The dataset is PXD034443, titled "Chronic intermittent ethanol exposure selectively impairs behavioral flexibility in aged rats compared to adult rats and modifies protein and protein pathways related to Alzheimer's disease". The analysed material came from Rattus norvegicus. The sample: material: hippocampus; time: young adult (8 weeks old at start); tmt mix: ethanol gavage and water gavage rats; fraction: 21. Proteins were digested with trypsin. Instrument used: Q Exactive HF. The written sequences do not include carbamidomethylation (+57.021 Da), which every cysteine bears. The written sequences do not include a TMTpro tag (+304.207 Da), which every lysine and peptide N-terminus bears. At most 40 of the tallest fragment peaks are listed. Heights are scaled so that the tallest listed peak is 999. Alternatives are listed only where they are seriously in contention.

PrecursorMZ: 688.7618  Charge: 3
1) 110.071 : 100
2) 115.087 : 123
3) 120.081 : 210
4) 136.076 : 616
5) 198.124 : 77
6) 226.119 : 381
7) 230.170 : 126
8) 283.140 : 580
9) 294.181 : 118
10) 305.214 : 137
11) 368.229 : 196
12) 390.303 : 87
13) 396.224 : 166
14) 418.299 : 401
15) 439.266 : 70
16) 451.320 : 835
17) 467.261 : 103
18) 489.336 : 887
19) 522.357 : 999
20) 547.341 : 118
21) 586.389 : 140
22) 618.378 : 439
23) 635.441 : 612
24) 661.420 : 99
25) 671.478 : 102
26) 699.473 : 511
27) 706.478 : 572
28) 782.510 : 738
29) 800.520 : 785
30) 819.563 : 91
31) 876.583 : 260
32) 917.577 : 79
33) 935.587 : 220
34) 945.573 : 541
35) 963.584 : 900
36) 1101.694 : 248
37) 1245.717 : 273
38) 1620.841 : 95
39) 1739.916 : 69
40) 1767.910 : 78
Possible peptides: {"LAPITYPQGLALAK": 0.99}
Elemental formula: C85[13C]14H164N18[15N]4O24
Monoisotopic mass: 2063.2640 Da
Mass error: -0.2 ppm
Share of listed intensity explained: 85%
Species: Rattus norvegicus
Assignments: 136.076 = immonium Y, 198.124 = int. PQ-CO, 226.119 = int. PQ, 283.140 = int. PQG, 305.214 = cleaved tag, 390.303 = a1, 396.224 = int. PQGL, 418.299 = b1, 451.320 = y1, 467.261 = int. PQGLA, 489.336 = b2, 522.357 = y2, 586.389 = b3, 635.441 = y3, 671.478 = a4, 699.473 = b4, 706.478 = y4, 782.510 = b5-H2O, 800.520 = b5, 819.563 = y5, 876.583 = y6, 935.587 = a6, 945.573 = b6-H2O, 963.584 = b6, 1101.694 = y8, 1245.717 = b9